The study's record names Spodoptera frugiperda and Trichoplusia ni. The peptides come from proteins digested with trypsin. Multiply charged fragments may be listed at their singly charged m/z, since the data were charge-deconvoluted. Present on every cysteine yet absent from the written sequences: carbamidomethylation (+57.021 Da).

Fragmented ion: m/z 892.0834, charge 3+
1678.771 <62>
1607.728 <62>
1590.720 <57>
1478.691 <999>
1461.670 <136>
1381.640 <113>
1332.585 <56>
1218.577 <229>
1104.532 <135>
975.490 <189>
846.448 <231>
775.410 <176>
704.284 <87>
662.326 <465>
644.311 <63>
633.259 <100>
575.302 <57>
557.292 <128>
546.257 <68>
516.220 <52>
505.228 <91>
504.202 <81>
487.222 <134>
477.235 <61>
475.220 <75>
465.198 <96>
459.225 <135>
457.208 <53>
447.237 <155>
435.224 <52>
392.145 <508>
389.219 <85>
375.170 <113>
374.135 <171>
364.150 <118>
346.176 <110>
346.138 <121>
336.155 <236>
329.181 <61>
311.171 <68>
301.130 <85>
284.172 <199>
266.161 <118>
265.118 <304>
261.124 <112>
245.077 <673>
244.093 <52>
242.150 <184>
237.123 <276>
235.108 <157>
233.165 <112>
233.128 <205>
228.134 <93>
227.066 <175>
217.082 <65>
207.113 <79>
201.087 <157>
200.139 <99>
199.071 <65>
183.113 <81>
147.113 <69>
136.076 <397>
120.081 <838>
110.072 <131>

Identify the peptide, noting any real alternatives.
EDFLQVTYAEPYNEEAISQYHK, 99%

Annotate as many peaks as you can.
| m/z | ion |
|---|---|
| 110.072 | immonium H |
| 120.081 | immonium F |
| 136.076 | immonium Y |
| 147.113 | y1 |
| 200.139 | QV-CO internal |
| 201.087 | AE internal |
| 207.113 | YA-CO internal |
| 217.082 | a2 |
| 227.066 | b2-H2O |
| 228.134 | QV internal |
| 233.128 | PY-CO internal |
| 235.108 | YA internal |
| 237.123 | TY-CO internal |
| 242.150 | LQ internal |
| 244.093 | NE internal |
| 245.077 | b2 |
| 261.124 | PY internal |
| 265.118 | TY internal |
| 266.161 | y2-H2O |
| 284.172 | y2 |
| 301.130 | YH internal |
| 311.171 | QVT-H2O internal |
| 329.181 | QVT internal |
| 336.155 | TYA internal |
| 364.150 | a3 |
| 374.135 | b3-H2O |
| 389.219 | FLQ internal |
| 392.145 | b3 |
| 435.224 | VTYA internal |
| 447.237 | y3 |
| 465.198 | TYAE internal |
| 477.235 | a4 |
| 487.222 | b4-H2O |
| 505.228 | b4 |
| 516.220 | SQYH internal |
| 644.311 | y5-H2O |
| 662.326 | y5 |
| 704.284 | PYNEEA internal |
| 775.410 | y6 |
| 846.448 | y7 |
| 975.490 | y8 |
| 1104.532 | y9 |
| 1218.577 | y10 |
| 1381.640 | y11 |
| 1461.670 | y12-NH3 |
| 1478.691 | y12 |
| 1590.720 | y13-NH3 |
| 1607.728 | y13 |
| 1678.771 | y14 |

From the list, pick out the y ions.
y1, y2, y3, y5, y6, y7, y8, y9, y10, y11, y12, y13 and y14.

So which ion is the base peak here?
m/z 1478.691 corresponds to y12, i.e. the last 12 residues (PYNEEAISQYHK), charge 1+.

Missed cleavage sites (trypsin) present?
No, none.

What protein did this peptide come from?
SFRICE_002777 (SFRICE_002777, A0A2H1WBF0, Spodoptera frugiperda), residues 125 to 146; it is shared, with other genes numbering 1.